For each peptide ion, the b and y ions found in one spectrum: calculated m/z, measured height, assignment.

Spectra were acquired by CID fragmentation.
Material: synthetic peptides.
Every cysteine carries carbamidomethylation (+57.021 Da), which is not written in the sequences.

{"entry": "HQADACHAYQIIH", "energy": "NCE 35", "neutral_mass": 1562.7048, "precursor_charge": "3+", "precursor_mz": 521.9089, "mass_to_charge": [648.283, 591.741, 704.825, 510.303, 649.801, 556.769, 410.661, 713.830, 446.180, 673.367, 744.404, 452.189, 683.257, 156.077, 441.235, 266.125, 269.161, 527.712, 614.282, 881.463, 382.245, 891.353, 337.162, 337.187, 820.315, 342.132, 1054.416, 262.117, 1041.493, 1295.559, 255.655, 169.085, 1112.531, 1182.474, 523.226], "height": [1000, 622, 549, 461, 367, 283, 277, 247, 235, 190, 162, 152, 151, 131, 102, 76, 53, 45, 44, 31, 19, 18, 13, 13, 13, 13, 12, 10, 7, 3, 3, 3, 2, 2, 1], "ion": ["b11++", "b10++", "b12++", "y4", "y11++", "y9++", "b7++", "y12++", "b8++", "y5", "y6", "b4", "b6", "y1", "y7++", "b2", "y2", "b9++", "y10++", "y7", "y3", "b8", "b3", "y5++", "b7", "b6++", "b9", "b5++", "y8", "b11", "y4++", "b3++", "y9", "b10", "b5"]}

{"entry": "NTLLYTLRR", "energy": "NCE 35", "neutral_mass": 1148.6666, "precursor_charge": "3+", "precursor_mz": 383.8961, "mass_to_charge": [216.098, 354.711, 518.319, 329.182, 175.119, 442.266, 488.285, 444.304, 331.220, 222.656, 545.352, 166.114, 605.329, 708.415, 706.377, 821.499], "height": [1000, 863, 745, 182, 104, 64, 38, 35, 30, 28, 23, 9, 6, 4, 1, 1], "ion": ["b2", "y5++", "y8++", "b3", "y1", "b4", "b8++", "y3", "y2", "y3++", "y4", "y2++", "b5", "y5", "b6", "y6"]}

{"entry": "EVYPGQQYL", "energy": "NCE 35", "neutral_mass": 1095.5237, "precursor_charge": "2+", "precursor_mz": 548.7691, "mass_to_charge": [705.357, 392.182, 965.436, 229.118, 802.373, 423.224, 674.314, 295.165, 489.234, 868.420, 608.304, 967.488, 551.282], "height": [1000, 384, 152, 116, 104, 95, 91, 77, 41, 40, 15, 10, 3], "ion": ["y6", "b3", "b8", "b2", "b7", "y3", "b6", "y2", "b4", "y7", "y5", "y8", "y4"]}

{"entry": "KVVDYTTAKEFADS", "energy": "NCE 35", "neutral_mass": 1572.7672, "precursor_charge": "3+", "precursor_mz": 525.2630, "mass_to_charge": [734.870, 677.356, 641.838, 568.303, 706.377, 605.329, 503.782, 353.692, 696.320, 221.077, 442.266, 434.706, 439.735, 767.357, 878.462, 807.425, 868.405, 404.216, 292.114, 673.809, 384.182, 439.182, 327.239, 624.275, 723.343, 228.171, 348.664, 303.168, 1006.557, 969.452, 1282.668], "height": [1000, 601, 147, 77, 61, 52, 46, 44, 44, 40, 39, 38, 35, 33, 27, 26, 21, 18, 16, 15, 12, 11, 9, 9, 8, 8, 3, 2, 1, 1, 1], "ion": ["b13++", "b12++", "b11++", "b10++", "b6", "b5", "b9++", "b6++", "y6", "y2", "b4", "y8++", "b8++", "y7", "b8", "b7", "y8", "b7++", "y3", "y12++", "y7++", "y4", "b3", "y11++", "y13++", "b2", "y6++", "b5++", "b9", "y9", "b11"]}

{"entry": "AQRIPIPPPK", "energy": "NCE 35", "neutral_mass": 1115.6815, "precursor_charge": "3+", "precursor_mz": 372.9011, "mass_to_charge": [340.216, 438.271, 219.639, 283.674, 679.425, 324.708, 469.288, 459.300, 388.742, 235.148, 648.408, 356.204, 485.795, 551.355, 523.329, 244.166, 437.269, 276.181, 566.341, 147.113, 200.103, 171.113, 178.606, 381.250, 761.492, 873.531, 122.586], "height": [1000, 647, 267, 134, 93, 34, 30, 28, 26, 23, 23, 15, 13, 9, 8, 8, 8, 7, 7, 6, 6, 3, 2, 1, 1, 1, 1], "ion": ["b6++", "y4", "y4++", "b5++", "b6", "y6++", "b4", "y8++", "b7++", "b4++", "y6", "b3", "b9++", "y5", "y9++", "y2", "b8++", "y5++", "b5", "y1", "b2", "y3++", "b3++", "y7++", "y7", "b8", "y2++"]}

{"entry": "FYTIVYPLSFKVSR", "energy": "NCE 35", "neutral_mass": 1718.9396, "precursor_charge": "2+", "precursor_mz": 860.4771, "mass_to_charge": [933.552, 1096.615, 1195.683, 705.411, 786.943, 787.403, 654.887, 412.187, 723.415, 548.811, 624.339, 1409.815, 836.499, 1308.767, 467.279, 636.383, 525.271, 311.139, 598.345, 489.314, 1458.803, 361.219, 1545.835, 1084.571, 262.151, 997.539, 773.421, 1359.735, 884.455, 680.371, 1572.878, 1231.640, 418.753], "height": [1000, 892, 363, 211, 91, 91, 83, 78, 69, 54, 49, 48, 46, 42, 37, 35, 33, 32, 31, 24, 17, 16, 11, 7, 7, 6, 5, 4, 4, 3, 3, 2, 2], "ion": ["y8", "y9", "y10", "y12++", "y13++", "b6", "y11++", "b3", "y6", "y9++", "b5", "y12", "y7", "y11", "y8++", "y5", "b4", "b2", "y10++", "y4", "b12", "y3", "b13", "b9", "y2", "b8", "b13++", "b11", "b7", "b11++", "y13", "b10", "y7++"]}

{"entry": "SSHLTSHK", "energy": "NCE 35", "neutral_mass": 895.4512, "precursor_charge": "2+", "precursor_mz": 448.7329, "mass_to_charge": [371.204, 361.701, 585.336, 425.214, 472.251, 750.353, 405.217, 284.172, 175.071, 312.130, 147.113, 722.394, 526.262, 307.151, 375.680], "height": [1000, 995, 358, 323, 288, 208, 166, 109, 92, 89, 68, 67, 65, 64, 25], "ion": ["y3", "y6++", "y5", "b4", "y4", "b7", "y7++", "y2", "b2", "b3", "y1", "y6", "b5", "b6++", "b7++"]}

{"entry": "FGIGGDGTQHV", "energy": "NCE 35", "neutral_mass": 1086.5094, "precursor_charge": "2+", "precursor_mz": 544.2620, "mass_to_charge": [770.343, 442.217, 713.321, 485.723, 656.300, 205.097, 318.181, 883.427, 470.728, 940.448, 375.203, 255.145, 484.251, 833.379, 432.224, 970.438, 383.204, 385.675, 604.273, 705.320, 271.140, 357.164, 547.251], "height": [1000, 440, 313, 135, 101, 99, 98, 83, 80, 68, 67, 53, 40, 22, 21, 17, 16, 9, 6, 5, 5, 4, 2], "ion": ["y8", "y9++", "y7", "b10++", "y6", "b2", "b3", "y9", "y10++", "y10", "b4", "y2", "y4", "b9", "b5", "b10", "y3", "y8++", "b7", "b8", "y5++", "y7++", "b6"]}

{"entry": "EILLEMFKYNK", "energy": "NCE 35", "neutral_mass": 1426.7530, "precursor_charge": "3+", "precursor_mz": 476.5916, "mass_to_charge": [536.778, 415.715, 593.320, 480.236, 424.219, 350.195, 243.134, 699.382, 552.314, 276.661, 261.156, 356.218, 147.113, 584.310, 598.345, 469.302, 641.331, 830.423, 502.778, 729.385, 1004.549], "height": [1000, 881, 831, 577, 165, 96, 79, 77, 66, 64, 42, 41, 15, 10, 8, 6, 4, 1, 1, 1, 1], "ion": ["y8++", "y6++", "y9++", "y7++", "y3", "y5++", "b2", "y5", "y4", "y4++", "y2", "b3", "y1", "b9++", "b5", "b4", "b10++", "y6", "b8++", "b6", "b8"]}